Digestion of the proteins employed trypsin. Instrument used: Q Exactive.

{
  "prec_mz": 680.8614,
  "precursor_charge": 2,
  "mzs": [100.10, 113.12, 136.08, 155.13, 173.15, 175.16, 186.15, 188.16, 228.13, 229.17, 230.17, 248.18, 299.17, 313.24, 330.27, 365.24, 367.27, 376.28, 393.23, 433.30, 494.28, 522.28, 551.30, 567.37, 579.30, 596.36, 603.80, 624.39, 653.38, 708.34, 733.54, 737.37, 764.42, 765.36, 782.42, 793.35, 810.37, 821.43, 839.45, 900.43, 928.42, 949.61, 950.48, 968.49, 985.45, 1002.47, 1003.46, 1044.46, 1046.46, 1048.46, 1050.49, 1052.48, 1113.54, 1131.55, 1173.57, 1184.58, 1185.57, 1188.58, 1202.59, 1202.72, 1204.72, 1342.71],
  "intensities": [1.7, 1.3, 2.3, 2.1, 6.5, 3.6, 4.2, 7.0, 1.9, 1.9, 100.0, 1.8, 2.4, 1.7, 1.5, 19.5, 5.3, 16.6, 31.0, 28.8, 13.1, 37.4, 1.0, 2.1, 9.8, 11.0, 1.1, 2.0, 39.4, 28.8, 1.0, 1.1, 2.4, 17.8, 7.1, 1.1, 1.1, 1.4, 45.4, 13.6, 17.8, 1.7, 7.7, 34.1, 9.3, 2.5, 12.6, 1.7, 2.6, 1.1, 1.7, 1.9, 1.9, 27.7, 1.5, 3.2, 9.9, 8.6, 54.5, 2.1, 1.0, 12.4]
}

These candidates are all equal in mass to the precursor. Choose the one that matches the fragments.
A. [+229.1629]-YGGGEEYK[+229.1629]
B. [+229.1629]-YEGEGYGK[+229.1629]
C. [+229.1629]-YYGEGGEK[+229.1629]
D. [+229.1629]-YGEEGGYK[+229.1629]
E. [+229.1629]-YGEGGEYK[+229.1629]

Option B. Looking at matched b and y ions, we get 4 for A, 14 for B, 4 for C, 10 for D and 6 for E.

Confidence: secure, 99%
Peak assignments:
230.17	cleaved tag
839.45	y6
653.38	y4
522.28	b2
968.49	y7
393.23	b1
708.34	b4
433.30	y2
365.24	a1
928.42	b6
765.36	b5
376.28	y1
900.43	a6
494.28	a2
596.36	y3
579.30	b3
985.45	b7
950.48	y7-H2O
782.42	y5
764.42	y5-H2O
136.08	imm(Y)
821.43	y6-H2O
737.37	a5
551.30	a3